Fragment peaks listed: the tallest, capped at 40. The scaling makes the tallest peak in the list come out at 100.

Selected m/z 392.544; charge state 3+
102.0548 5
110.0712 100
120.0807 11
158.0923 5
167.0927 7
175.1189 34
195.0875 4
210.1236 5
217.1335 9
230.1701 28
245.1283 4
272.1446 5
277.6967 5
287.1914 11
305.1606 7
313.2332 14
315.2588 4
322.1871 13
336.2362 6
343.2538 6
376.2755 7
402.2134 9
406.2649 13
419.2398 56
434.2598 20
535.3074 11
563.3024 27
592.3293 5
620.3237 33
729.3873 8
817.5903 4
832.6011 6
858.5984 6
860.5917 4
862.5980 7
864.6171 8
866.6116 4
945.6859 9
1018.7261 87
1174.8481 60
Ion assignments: 102.0548 = imm. E | 110.0712 = imm. H | 120.0807 = imm. F | 158.0923 = y1-NH3 | 167.0927 = int(GH-CO) | 175.1189 = y1 | 195.0875 = int(GH) | 210.1236 = y3++ | 217.1335 = int(PF-CO) | 230.1701 = cleaved tag | 245.1283 = int(PF) | 287.1914 = b1 | 305.1606 = y2-NH3 | 322.1871 = y2 | 402.2134 = y3-NH3 | 406.2649 = a2 | 419.2398 = y3 | 434.2598 = b2 | 535.3074 = a3 | 563.3024 = b3 | 592.3293 = a4 | 620.3237 = b4
Shortlist:
- [TMT6plex]-GFEGHPFR (confidence 0.99)
Mods: a TMT 6/10/11-plex tag on the N-terminus
Chemical formula: C52[13C]4H79N14[15N]O13
Monoisotopic mass: 1174.6086 Da
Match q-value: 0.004
Observed mass: 1174.610 Da

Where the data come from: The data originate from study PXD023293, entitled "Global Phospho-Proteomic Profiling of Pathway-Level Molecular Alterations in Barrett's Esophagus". Derived from Homo sapiens. Digestion was done with trypsin. Instrument of acquisition: Q Exactive HF-X. Multiply charged fragments may be listed at their singly charged m/z, since the data were charge-deconvoluted.